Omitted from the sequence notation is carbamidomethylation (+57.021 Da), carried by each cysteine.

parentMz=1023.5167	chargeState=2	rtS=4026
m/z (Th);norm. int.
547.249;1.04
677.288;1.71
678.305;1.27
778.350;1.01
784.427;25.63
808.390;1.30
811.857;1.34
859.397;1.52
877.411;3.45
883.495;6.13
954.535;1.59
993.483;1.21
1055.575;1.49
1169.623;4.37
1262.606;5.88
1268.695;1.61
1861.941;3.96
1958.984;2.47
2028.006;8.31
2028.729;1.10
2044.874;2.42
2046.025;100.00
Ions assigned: y7 (784.43), y8 (883.50), y9 (954.54), y10 (1055.58), y11 (1169.62), y12 (1268.70), y17 (1861.94), y18 (1958.98), b6 (677.29), b7 (778.35), b8 (877.41), b12 (1262.61), b8-H2O (859.40), precursor (2046.03)
Possible identities:
  SPPYTMTVNTAVPSPTNLR, 0.99
Mods: none
Monoisotopic mass: 2045.0252 Da
Mass error: -3.1 ppm
Bonds covered: 9 of 18
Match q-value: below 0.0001
Protein match: Fibronectin (LOC113044581, A0A6P6JME4)
Protein positions: 2000-2018
Residues whose order the peaks leave open: P3-M6, P13-R19

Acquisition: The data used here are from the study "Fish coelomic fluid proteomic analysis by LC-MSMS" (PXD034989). The digestion used trypsin. Acquisition instrument: timsTOF Pro.